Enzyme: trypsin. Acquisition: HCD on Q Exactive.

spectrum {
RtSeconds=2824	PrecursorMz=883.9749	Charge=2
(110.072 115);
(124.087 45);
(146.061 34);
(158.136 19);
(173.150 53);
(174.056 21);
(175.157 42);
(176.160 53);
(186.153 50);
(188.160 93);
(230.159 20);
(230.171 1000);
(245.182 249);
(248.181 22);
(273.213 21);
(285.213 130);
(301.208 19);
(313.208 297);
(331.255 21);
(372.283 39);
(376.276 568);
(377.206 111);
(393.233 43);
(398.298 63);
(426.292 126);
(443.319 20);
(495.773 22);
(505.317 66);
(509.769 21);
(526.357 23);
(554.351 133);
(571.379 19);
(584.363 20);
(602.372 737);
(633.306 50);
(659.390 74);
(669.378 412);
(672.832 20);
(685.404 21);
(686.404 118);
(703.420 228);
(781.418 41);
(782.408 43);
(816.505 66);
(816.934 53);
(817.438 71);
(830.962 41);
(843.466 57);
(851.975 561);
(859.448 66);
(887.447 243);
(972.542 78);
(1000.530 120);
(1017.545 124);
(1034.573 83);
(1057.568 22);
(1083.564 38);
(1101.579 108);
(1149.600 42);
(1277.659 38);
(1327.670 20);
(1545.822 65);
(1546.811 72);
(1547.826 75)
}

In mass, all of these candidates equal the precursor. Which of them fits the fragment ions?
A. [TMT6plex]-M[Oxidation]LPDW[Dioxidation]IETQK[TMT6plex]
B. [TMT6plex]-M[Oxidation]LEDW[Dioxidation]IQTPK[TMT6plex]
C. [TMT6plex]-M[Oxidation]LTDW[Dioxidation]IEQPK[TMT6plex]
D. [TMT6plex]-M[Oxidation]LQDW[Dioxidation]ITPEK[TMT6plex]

D, which is [TMT6plex]-M[Oxidation]LQDW[Dioxidation]ITPEK[TMT6plex]. Count the b and y ions that match: 3 for A, 3 for B, 3 for C and 9 for D.

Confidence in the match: highly likely
Fragment ions: y1 376.276; y2 505.317; y3 602.372; y4 703.420; y5 816.505; y6 1034.573; y7 1149.600; y8 1277.659; b1 377.206; y3-H2O 584.363; y4-H2O 685.404; y6-NH3 1017.545; b2-CH4SO 426.292; b3-CH4SO 554.351; b4-CH4SO 669.378; b5-CH4SO 887.447; b6-CH4SO 1000.530; b7-CH4SO 1101.579; b9-CH4SO 1327.670; parent-CH4SO++ 851.975; whole tag 230.171